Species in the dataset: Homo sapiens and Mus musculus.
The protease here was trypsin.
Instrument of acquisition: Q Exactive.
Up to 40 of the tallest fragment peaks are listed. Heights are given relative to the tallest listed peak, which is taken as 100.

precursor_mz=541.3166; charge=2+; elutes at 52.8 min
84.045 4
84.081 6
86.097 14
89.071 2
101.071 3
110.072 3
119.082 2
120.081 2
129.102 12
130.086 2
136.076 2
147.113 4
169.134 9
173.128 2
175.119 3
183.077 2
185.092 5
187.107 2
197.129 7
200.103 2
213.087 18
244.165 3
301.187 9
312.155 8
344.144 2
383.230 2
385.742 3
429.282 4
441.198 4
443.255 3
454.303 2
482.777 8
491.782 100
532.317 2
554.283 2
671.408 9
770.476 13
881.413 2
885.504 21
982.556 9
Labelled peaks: {"84.045": "immonium E-H2O", "84.081": "immonium K-NH3", "86.097": "immonium L/I", "129.102": "y(1)-H2O", "130.086": "y(1)-NH3", "147.113": "y(1)", "169.134": "a(2)", "185.092": "PD-CO internal", "197.129": "b(2)", "213.087": "PD internal", "244.165": "y(2)", "301.187": "y(3)", "312.155": "b(3)", "344.144": "DVE internal", "385.742": "y(7)^2", "429.282": "y(4)", "441.198": "PDVE internal", "443.255": "y(8)^2", "482.777": "y(9)-H2O^2", "491.782": "y(9)^2", "554.283": "PDVEI internal", "671.408": "y(6)", "770.476": "y(7)", "885.504": "y(8)", "982.556": "y(9)"}
ID: VPDVEIKGPK (99%)
Modifications: none | Calculated monoisotopic mass: 1080.6179 Da | Precursor mass error: +0.7 ppm | Bond coverage: 8 of 9 | Order not fixed by the main ion series: E5-I6